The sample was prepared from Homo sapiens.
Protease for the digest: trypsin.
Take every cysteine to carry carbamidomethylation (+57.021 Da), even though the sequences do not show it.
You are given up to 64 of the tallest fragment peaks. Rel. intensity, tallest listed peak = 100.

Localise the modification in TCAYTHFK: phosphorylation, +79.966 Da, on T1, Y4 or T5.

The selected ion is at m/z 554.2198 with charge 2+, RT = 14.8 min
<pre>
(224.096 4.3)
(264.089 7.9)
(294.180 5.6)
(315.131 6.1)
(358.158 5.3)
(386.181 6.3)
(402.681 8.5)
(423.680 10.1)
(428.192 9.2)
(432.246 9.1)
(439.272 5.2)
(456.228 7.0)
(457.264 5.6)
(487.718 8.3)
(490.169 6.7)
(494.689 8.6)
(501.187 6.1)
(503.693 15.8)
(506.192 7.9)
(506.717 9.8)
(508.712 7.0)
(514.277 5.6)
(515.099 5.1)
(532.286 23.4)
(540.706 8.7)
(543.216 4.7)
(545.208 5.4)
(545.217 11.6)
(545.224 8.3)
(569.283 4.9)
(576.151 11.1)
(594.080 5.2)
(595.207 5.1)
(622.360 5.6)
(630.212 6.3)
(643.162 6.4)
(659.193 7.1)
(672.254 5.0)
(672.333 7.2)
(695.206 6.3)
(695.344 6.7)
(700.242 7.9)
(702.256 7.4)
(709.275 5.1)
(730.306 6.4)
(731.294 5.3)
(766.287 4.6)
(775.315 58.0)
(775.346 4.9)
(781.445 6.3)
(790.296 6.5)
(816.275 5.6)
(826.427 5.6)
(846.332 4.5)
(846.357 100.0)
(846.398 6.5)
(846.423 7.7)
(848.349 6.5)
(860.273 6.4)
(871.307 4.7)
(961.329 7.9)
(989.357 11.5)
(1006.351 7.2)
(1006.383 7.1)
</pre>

The modification resides on Y4; written in full, TCAY[Phospho]THFK. It is Y4, and not T5, that fits y(4) at 532.286 and b(4) at 576.151. With the modification on Y4 there is a fit to y(7)++ at 503.693, y(5) at 775.315 and y(6) at 846.357; with it on T1 there is not.

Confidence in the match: confident, 99%
Peaks accounted for:
- 294.180: y(2)
- 386.181: int. THF
- 423.680: y(6)++
- 494.689: y(7)-H2O++
- 503.693: y(7)++
- 514.277: y(4)-H2O
- 532.286: y(4)
- 545.217: p-H2O++
- 576.151: b(4)
- 659.193: b(5)-H2O
- 775.315: y(5)
- 846.357: y(6)
- 961.329: b(7)
- 989.357: y(7)-NH3
- 1006.383: y(7)